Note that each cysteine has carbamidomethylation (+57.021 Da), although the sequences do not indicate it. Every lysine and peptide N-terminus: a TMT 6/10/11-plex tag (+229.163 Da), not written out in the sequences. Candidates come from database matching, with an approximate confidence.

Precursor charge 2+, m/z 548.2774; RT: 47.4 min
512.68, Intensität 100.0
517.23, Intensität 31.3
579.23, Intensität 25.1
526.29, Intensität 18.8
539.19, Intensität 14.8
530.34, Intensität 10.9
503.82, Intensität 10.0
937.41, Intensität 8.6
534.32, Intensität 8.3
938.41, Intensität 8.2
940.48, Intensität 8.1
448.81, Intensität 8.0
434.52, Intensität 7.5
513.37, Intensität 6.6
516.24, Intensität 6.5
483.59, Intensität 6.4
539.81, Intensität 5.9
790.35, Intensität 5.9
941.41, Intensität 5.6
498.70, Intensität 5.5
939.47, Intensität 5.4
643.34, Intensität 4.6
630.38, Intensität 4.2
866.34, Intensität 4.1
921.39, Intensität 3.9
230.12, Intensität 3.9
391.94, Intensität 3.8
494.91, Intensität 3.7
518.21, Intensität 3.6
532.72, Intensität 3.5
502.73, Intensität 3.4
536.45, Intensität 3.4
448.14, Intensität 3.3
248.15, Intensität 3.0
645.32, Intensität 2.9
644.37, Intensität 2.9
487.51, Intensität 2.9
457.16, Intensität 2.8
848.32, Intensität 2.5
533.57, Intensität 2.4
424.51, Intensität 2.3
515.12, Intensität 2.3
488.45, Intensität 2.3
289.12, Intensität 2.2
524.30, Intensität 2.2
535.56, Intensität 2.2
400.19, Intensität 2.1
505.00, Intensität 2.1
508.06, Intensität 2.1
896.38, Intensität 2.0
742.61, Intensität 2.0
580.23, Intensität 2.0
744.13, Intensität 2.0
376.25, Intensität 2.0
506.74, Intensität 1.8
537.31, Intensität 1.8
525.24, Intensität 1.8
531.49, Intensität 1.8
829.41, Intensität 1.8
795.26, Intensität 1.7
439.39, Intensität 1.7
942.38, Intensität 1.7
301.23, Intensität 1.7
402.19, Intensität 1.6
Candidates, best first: {"ATDICMR": 0.98}
Modified residues: only the fixed ones | Formula: C41[13C]4H79N12[15N]O14S2 | Calculated mass: 1094.5415 Da | Error: -1.2 ppm | Intensity explained: 23% | Bonds covered: 5 of 6 | Source protein: Pleckstrin homology domain-containing family F member 1 (Plekhf1, Q3TB82) | Location: 154-160 | Taxon: Mus musculus | Order not shown by the fragments: A1-T2
Annotated peaks:
512.68, Intensität 100.0 ?
517.23, Intensität 31.3 b3
579.23, Intensität 25.1 y4
526.29, Intensität 18.8 ?
539.19, Intensität 14.8 precursor-18^2+
530.34, Intensität 10.9 ?
503.82, Intensität 10.0 ?
937.41, Intensität 8.6 ?
534.32, Intensität 8.3 ?
938.41, Intensität 8.2 ?
940.48, Intensität 8.1 ?
448.81, Intensität 8.0 ?
434.52, Intensität 7.5 ?
513.37, Intensität 6.6 ?
516.24, Intensität 6.5 ?
483.59, Intensität 6.4 ?
539.81, Intensität 5.9 ?
790.35, Intensität 5.9 b5
941.41, Intensität 5.6 ?
498.70, Intensität 5.5 ?
939.47, Intensität 5.4 ?
643.34, Intensität 4.6 ?
630.38, Intensität 4.2 b4
866.34, Intensität 4.1 ?
921.39, Intensität 3.9 b6
230.12, Intensität 3.9 ?
391.94, Intensität 3.8 ?
494.91, Intensität 3.7 ?
518.21, Intensität 3.6 b3 M+1
532.72, Intensität 3.5 ?
502.73, Intensität 3.4 ?
536.45, Intensität 3.4 ?
448.14, Intensität 3.3 y3-18
248.15, Intensität 3.0 ?
645.32, Intensität 2.9 ?
644.37, Intensität 2.9 ?
487.51, Intensität 2.9 ?
457.16, Intensität 2.8 ?
848.32, Intensität 2.5 ?
533.57, Intensität 2.4 ?
424.51, Intensität 2.3 ?
515.12, Intensität 2.3 ?
488.45, Intensität 2.3 ?
289.12, Intensität 2.2 y2-17
524.30, Intensität 2.2 ?
535.56, Intensität 2.2 ?
400.19, Intensität 2.1 ?
505.00, Intensität 2.1 ?
508.06, Intensität 2.1 ?
896.38, Intensität 2.0 ?
742.61, Intensität 2.0 ?
580.23, Intensität 2.0 y4 M+1
744.13, Intensität 2.0 ?
376.25, Intensität 2.0 ?
506.74, Intensität 1.8 ?
537.31, Intensität 1.8 ?
525.24, Intensität 1.8 ?
531.49, Intensität 1.8 ?
829.41, Intensität 1.8 ?
795.26, Intensität 1.7 ?
439.39, Intensität 1.7 ?
942.38, Intensität 1.7 ?
301.23, Intensität 1.7 ?
402.19, Intensität 1.6 b2

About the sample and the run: The specimen is from Mus musculus. The proteins underwent trypsin digestion. Mass spectrometer: Orbitrap Fusion Lumos. Fragmentation method: CID. Fragments were measured at unit resolution, so match them within 0.5 m/z.